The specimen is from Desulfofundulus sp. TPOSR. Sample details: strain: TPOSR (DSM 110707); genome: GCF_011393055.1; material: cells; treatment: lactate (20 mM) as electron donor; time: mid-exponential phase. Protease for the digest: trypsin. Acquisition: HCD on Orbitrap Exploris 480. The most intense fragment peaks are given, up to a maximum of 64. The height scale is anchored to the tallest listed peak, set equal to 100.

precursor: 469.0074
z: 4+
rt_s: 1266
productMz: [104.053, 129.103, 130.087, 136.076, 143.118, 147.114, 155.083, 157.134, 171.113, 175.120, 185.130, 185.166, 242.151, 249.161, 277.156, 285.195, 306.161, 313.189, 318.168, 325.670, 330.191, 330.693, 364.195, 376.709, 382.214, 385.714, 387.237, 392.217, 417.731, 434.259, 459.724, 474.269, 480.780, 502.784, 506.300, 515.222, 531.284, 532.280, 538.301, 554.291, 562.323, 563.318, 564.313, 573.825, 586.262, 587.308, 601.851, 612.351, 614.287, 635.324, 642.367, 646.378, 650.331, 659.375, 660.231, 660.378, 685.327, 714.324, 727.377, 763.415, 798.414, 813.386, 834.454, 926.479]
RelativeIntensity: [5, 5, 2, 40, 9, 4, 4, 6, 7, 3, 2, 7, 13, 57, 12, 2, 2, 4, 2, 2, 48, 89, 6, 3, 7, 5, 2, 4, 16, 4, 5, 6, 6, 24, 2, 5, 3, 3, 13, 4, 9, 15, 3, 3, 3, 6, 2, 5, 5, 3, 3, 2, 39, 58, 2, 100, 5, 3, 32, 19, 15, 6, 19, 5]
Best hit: IVRAGDDAAGLAISEKMR
Confidence: 99%
PTMs: none; Chemical formula: C78H137N25O26S; Share of listed intensity explained: 39%; Bonds covered: 14 of 17
Matched peaks: 104.05 imm(M); 175.12 y1; 185.17 a2; 242.15 int AGL; 249.16 b5(2+); 306.16 y2; 313.19 int AAGL; 325.67 y5(2+); 364.20 b7(2+); 382.21 y6(2+); 417.73 y7(2+); 434.26 y3; 474.27 y8(2+); 502.78 y9(2+); 538.30 y10(2+); 554.29 y16(3+); 573.83 y11(2+); 587.31 y17(3+); 612.35 b6; 650.33 y5; 727.38 b7; 763.42 y6; 798.41 b8; 834.45 y7; 926.48 b10